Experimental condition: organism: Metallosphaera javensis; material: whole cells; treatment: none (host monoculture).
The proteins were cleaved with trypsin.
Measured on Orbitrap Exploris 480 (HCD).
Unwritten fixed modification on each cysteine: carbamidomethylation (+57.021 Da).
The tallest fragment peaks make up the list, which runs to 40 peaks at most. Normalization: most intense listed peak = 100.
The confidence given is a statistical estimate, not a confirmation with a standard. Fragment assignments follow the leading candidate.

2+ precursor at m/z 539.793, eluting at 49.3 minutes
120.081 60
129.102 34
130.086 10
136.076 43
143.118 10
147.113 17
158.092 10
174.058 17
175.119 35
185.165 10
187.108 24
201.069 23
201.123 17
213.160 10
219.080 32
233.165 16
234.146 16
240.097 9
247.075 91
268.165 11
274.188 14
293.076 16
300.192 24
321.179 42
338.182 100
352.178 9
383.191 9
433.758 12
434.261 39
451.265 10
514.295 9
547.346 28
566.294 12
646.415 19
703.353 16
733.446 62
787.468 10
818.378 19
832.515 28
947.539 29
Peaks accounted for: 247.075 b2+, 733.446 y7+, 321.179 y3+, 434.261 y4+, 129.102 y1-H2O+, 219.080 a2+, 947.539 y9+, 547.346 y5+, 832.515 y8+, 300.192 internal-SVI, 187.108 internal-VS, 646.415 y6+, 147.113 y1+, 201.123 internal-IS, 234.146 y2+, 130.086 y1-NH3+, 185.165 internal-VI-CO, 213.160 internal-VI
Ranked matches:
#1 MDVSVIISSK | firm, 99%
Explained intensity: 53%
Bond coverage: 9 of 9
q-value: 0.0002
Neutral mass: 1077.571 Da